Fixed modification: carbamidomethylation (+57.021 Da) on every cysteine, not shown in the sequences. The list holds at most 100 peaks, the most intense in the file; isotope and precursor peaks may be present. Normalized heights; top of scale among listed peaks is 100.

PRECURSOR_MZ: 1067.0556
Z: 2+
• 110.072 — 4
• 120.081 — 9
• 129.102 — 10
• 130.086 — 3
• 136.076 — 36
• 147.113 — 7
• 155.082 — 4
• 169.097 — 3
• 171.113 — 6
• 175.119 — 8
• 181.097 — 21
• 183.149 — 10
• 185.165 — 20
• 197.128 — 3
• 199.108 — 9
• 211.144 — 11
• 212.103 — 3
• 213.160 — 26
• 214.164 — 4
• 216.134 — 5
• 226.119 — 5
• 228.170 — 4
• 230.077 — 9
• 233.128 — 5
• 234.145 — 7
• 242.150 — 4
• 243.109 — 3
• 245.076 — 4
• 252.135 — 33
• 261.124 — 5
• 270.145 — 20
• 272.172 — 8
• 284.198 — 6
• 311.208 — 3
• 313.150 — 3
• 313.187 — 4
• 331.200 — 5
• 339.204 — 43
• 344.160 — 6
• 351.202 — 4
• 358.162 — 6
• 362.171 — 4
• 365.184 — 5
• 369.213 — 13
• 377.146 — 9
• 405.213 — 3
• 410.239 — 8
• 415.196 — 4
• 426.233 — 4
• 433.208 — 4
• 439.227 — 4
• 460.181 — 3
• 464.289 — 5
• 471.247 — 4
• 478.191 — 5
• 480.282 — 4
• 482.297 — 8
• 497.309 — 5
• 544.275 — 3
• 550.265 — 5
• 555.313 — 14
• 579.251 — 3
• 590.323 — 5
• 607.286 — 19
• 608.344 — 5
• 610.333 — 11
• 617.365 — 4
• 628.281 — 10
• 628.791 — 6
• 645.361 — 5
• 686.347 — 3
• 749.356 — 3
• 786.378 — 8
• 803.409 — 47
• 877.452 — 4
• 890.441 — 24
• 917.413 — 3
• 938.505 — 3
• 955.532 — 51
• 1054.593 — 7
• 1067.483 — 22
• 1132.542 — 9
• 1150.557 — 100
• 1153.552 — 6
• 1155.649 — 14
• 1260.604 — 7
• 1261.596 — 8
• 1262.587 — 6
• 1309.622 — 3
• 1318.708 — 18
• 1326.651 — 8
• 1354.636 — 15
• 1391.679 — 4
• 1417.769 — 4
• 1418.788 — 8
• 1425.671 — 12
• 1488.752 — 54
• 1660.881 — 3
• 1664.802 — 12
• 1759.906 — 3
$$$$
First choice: VLYPTAPLQPYSPVGGQMSK [firm]
Modified residues: none; Elemental formula: C98H153N23O28S; Monoisotopic mass: 2132.0976 Da; Error: -0.5 ppm; Bond coverage: 10 of 19; Stretches of unproven order: V1-L2, Y3-A6, P7-Q9, P10-Y11, P13-V14, G16-Q17
Annotation:
| m/z | ion |
|---|---|
| 129.10 | y1-H2O |
| 130.09 | y1-NH3 |
| 136.08 | Y immonium |
| 147.11 | y1 |
| 185.17 | a2 |
| 213.16 | b2 |
| 214.16 | b2 isotope |
| 216.13 | y2-H2O |
| 234.15 | y2 |
| 243.11 | internal GGQ |
| 252.14 | internal PTA-H2O |
| 270.15 | internal PTA |
| 339.20 | internal PLQ |
| 344.16 | internal YPT-H2O |
| 362.17 | internal YPT |
| 365.18 | y3 |
| 410.24 | internal APLQ |
| 433.21 | internal YPTA |
| 439.23 | internal PVGGQ |
| 480.28 | internal PTAPL |
| 544.28 | internal PYSPV |
| 550.27 | y5 |
| 607.29 | y6 |
| 608.34 | internal PTAPLQ |
| 617.37 | a6 |
| 645.36 | b6 |
| 686.35 | internal PLQPYS |
| 786.38 | y8-NH3 |
| 803.41 | y8 |
| 890.44 | y9 |
| 1132.54 | y11-H2O |
| 1150.56 | y11 |
| 1260.60 | y12-H2O |
| 1261.60 | y12-NH3 |
| 1262.59 | y12-NH3 isotope |
| 1488.75 | y14 |

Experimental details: The study covers Spodoptera frugiperda and Trichoplusia ni. The sample: strain: Sf21; material: cells; extract: tryptic peptides, high pH reversed-phase prefractionated; method: MaxQuant Andromeda peak list, HCD FTMS. Digestion was done with trypsin. The software merged each recognised isotope cluster into one peak at charge 1.